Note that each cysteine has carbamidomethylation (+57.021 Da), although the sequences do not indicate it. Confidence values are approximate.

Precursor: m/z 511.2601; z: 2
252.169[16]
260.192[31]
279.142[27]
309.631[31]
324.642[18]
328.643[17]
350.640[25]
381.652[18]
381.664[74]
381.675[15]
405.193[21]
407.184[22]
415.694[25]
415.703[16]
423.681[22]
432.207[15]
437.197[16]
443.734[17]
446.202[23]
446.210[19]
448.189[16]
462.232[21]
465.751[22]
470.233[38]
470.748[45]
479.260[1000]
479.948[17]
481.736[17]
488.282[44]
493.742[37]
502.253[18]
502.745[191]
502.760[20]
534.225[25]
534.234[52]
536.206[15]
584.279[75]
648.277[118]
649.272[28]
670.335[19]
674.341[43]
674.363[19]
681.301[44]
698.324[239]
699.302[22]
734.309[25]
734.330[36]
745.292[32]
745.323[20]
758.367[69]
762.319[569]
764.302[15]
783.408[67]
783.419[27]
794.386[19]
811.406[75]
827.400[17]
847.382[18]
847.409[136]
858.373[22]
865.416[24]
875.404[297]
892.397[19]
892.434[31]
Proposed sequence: RTM(ox)ENNLK (secure, 99%)
PTMs: oxidation on M3; Chemical formula: C40H72N14O15S; Calculated monoisotopic mass: 1020.5022 Da; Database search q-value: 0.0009; Protein: Dihydromethanophenazine:CoB--CoM heterodisulfide reductase subunit D (NEF87_004857, A0ABY6HYH4); Organism: Candidatus Lokiarchaeum
Assignments:
324.64  b5++
381.66  b6++
405.19  b3
470.23  b4-CH4SO
479.26  precursor-CH4SO++
488.28  y4
502.25  precursor-H2O++
502.75  precursor-NH3++
534.23  b4
584.28  b5-CH4SO
648.28  b5
698.32  b6-CH4SO
734.33  a6
745.29  b6-NH3
762.32  b6
811.41  b7-CH4SO
847.41  a7
858.37  b7-NH3
865.42  y7
875.40  b7

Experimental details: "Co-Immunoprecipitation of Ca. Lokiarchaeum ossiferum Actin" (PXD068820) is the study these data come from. The sample analysed here came from Candidatus Lokiarchaeum ossiferum. Sample conditions: material: formaldehyde-crosslinked cell lysate; treatment: IgG beads (control); extract: immunoprecipitation, on-bead digest. Protease: trypsin. Measurements were performed with timsTOF HT as the instrument.